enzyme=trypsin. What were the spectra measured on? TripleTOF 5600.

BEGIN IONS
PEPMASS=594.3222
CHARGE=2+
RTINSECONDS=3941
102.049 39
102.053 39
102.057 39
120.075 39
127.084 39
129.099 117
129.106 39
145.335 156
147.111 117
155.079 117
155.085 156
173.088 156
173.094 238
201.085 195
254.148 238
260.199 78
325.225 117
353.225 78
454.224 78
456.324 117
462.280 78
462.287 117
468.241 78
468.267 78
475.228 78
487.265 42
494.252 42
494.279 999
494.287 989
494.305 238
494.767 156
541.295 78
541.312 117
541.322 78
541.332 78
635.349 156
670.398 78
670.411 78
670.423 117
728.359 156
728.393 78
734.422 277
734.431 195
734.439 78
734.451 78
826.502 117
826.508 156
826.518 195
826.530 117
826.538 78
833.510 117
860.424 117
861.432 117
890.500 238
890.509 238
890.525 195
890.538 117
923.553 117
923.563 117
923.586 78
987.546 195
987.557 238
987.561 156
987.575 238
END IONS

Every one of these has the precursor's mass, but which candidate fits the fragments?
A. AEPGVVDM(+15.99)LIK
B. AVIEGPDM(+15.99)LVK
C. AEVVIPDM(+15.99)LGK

A, AEPGVVDM(+15.99)LIK.

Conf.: near certain
Marked peaks: 147.111 = y1+; 260.199 = y2+; 635.349 = y5+; 734.422 = y6+; 890.500 = y8+; 987.557 = y9+; 494.279 = y9++; 201.085 = b2+; 454.224 = b5+; 670.411 = y6-CH4SO+; 826.502 = y8-CH4SO+; 923.553 = y9-CH4SO+; 462.280 = y9-CH4SO++; 173.094 = a2+; 254.148 = int PGV; 468.241 = int PGVVD